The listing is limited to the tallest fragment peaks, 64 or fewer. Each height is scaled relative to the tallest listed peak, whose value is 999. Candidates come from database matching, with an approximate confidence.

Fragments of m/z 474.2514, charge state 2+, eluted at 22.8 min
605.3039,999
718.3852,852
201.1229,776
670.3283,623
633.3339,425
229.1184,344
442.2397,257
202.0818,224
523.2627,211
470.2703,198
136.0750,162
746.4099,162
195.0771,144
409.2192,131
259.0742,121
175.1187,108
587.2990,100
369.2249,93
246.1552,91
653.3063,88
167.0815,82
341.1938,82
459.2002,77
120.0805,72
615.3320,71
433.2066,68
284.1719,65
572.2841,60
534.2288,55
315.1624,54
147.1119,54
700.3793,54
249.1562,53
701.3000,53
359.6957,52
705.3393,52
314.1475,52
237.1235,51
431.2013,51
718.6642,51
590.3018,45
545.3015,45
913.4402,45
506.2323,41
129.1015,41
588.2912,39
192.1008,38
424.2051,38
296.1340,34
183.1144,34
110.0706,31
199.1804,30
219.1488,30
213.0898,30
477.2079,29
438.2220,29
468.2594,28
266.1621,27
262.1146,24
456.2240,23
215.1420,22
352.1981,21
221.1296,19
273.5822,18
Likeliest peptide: SNIYTPPR
Match probability: 85%
Close rivals: something else 15%
Modifications: none | Molecular formula: C42H66N12O13 | Precursor mass error: +1.1 ppm | Share of listed intensity explained: 18% | Backbone bonds with an ion: 5 of 7 | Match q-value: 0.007 | Protein's organism: Drosophila melanogaster | Order taken from the database: S1-N2
Annotation:
m/z 136.0750: imm. Y
m/z 175.1187: y1
m/z 202.0818: b2
m/z 315.1624: b3
m/z 352.1981: y3-NH3
m/z 369.2249: y3
m/z 470.2703: y4
m/z 633.3339: y5
m/z 746.4099: y6

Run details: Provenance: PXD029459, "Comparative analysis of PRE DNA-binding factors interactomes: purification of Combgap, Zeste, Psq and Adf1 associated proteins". Taxon: Drosophila melanogaster. Recorded for this sample: strain: S2 cells; material: nuclear extract; extract: immunoprecipitation eluate. The protein sample was treated with trypsin for digestion. Acquisition was done on Orbitrap Fusion Lumos.